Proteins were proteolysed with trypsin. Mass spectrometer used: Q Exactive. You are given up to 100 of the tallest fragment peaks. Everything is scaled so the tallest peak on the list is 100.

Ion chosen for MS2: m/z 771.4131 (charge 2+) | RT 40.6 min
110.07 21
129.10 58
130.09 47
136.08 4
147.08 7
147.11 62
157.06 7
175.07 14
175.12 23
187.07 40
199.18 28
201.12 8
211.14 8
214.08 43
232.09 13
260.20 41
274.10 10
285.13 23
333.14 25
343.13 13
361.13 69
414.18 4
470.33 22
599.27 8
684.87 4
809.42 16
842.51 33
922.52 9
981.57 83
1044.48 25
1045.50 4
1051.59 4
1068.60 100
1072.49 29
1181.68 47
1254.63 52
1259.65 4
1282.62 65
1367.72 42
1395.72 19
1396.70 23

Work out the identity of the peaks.
y(1) +K at 147.11, y(2) +I at 260.20, y(4) +PL at 470.33, y(8) at 981.57, y(9) +S at 1068.60, y(10) +I at 1181.68, b(2) +SS at 175.07, b(3) +G at 232.09, b(4) +E at 361.13, b(10) at 1072.49, b(12) +PL at 1282.62, b(13) +I at 1395.72, y(1)-H2O at 129.10, y(1)-NH3 at 130.09, y(9)-NH3 at 1051.59, b(2)-H2O at 157.06, b(3)-H2O at 214.08, b(4)-H2O at 343.13, a(2) at 147.08, a(4) at 333.14, a(12) at 1254.63, a(13) at 1367.72, int GE at 187.07, int IS at 201.12, int PL at 211.14, int SGE at 274.10

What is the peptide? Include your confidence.
SSGEISPEREPLIK
Estimated probability: 0.99

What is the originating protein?
D-xylose-proton symporter-like 2 (At5g17010, Q6AWX0), residues 21 to 34 (not unique: other genes encoding it, 3).

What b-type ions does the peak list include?
b2, b3, b4, b10, b12 and b13.

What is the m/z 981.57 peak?
You are looking at y(8) at m/z 981.57, which corresponds to the last 8 residues (PEREPLIK), charge 1+.